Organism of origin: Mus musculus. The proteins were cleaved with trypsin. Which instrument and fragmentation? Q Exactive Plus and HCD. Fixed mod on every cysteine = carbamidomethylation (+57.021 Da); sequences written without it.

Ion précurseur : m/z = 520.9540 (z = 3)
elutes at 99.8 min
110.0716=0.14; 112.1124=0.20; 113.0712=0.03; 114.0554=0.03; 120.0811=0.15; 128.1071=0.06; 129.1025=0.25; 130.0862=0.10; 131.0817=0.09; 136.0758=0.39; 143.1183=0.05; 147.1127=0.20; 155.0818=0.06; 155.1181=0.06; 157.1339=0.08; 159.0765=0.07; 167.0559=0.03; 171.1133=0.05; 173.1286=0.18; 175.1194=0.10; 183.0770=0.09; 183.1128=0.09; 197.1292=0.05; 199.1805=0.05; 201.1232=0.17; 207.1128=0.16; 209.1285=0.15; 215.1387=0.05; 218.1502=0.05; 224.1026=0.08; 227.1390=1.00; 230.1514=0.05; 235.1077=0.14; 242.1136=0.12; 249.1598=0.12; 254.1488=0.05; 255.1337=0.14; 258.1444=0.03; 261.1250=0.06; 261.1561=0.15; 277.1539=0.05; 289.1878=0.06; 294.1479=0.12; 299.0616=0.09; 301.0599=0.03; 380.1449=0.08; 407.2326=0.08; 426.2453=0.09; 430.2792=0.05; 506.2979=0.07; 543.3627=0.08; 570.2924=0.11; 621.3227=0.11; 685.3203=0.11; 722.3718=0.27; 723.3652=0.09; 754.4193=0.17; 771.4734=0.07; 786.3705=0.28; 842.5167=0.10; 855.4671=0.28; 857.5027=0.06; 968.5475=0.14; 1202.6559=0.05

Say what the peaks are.
147.1127 = y(1), 218.1502 = y(2), 289.1878 = y(3), 426.2453 = y(4), 754.4193 = y(7), 855.4671 = y(8), 968.5475 = y(9), 1202.6559 = y(11), 159.0765 = b(2), 129.1025 = y(1)-H2O, 130.0862 = y(1)-NH3, 201.1232 = y(2)-NH3, 242.1136 = b(3)-H2O, 131.0817 = a(2), 110.0716 = imm. H, 136.0758 = imm. Y

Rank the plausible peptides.
* ASTVAYLTSQLHAAK (0.90)